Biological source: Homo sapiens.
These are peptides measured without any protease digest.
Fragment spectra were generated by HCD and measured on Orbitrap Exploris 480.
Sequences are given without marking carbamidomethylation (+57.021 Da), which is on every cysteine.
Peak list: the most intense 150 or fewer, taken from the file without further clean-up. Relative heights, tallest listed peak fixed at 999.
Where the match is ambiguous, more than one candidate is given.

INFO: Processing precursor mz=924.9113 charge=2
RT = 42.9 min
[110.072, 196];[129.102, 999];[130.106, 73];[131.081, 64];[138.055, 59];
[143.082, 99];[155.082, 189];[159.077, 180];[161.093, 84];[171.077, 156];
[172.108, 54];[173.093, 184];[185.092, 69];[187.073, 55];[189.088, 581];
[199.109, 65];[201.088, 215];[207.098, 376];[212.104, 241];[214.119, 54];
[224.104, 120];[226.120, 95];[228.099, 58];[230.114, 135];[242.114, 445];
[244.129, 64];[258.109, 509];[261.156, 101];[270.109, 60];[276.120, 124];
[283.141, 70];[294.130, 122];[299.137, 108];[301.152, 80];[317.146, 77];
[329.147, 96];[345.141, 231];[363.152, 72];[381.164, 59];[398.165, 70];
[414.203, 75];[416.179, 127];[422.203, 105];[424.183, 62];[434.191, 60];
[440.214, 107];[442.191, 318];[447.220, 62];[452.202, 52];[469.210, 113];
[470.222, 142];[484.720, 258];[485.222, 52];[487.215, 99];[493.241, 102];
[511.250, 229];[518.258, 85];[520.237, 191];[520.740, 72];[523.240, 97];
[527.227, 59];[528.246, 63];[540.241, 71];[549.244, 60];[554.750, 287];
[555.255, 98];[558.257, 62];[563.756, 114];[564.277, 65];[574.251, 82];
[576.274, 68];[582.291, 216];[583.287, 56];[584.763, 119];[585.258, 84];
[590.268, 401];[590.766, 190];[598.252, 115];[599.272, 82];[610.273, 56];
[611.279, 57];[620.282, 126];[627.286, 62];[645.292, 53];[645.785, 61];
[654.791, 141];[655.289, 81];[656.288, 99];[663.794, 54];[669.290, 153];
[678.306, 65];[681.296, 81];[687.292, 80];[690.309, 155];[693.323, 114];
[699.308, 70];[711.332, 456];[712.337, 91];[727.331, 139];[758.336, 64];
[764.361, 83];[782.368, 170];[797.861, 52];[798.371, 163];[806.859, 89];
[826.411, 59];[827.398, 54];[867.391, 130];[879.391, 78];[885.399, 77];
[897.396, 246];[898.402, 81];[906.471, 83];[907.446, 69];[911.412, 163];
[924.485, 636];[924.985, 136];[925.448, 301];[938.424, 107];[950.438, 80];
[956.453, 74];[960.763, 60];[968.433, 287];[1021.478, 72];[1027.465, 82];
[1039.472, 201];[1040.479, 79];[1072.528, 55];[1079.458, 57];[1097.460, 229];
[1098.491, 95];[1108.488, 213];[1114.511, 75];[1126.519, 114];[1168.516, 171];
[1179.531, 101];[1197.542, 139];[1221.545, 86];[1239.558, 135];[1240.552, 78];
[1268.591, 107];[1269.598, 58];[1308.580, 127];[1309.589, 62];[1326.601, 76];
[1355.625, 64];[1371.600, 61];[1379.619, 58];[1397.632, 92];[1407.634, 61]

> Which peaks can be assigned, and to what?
[(207.098, "y2"), (294.130, "y3"), (381.164, "y4"), (452.202, "y5"), (523.240, "y6"), (610.273, "y7"), (681.296, "y8"), (938.424, "y11"), (1407.634, "y16"), (201.088, "b2"), (442.191, "b5"), (711.332, "b8"), (782.368, "b9"), (911.412, "b10"), (968.433, "b11"), (1097.460, "b12"), (1168.516, "b13"), (1239.558, "b14"), (1326.601, "b15"), (1397.632, "b16"), (189.088, "y2-H2O"), (276.120, "y3-H2O"), (363.152, "y4-H2O"), (434.191, "y5-H2O"), (424.183, "b5-H2O"), (693.323, "b8-H2O"), (764.361, "b9-H2O"), (950.438, "b11-H2O"), (1079.458, "b12-H2O"), (1221.545, "b14-H2O"), (1308.580, "b15-H2O"), (1379.619, "b16-H2O"), (173.093, "a2"), (212.104, "internal-AAS-H2O"), (224.104, "internal-PGS-H2O"), (226.120, "internal-TAA-H2O"), (230.114, "internal-AAS"), (242.114, "internal-PGS"), (244.129, "internal-TAA"), (258.109, "internal-AEG"), (301.152, "internal-AASA"), (317.146, "internal-SAAS"), (329.147, "internal-AAEG"), (440.214, "internal-PGSPT"), (470.222, "internal-PTAAE"), (511.250, "internal-PGSPTA"), (712.337, "b8 13C"), (1240.552, "b14 13C"), (1309.589, "b15-H2O 13C")]

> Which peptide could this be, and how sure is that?
AEPGSPTAAEGEAASAASSTS
Confidence in the match: confident, 99%
Not ruled out: none found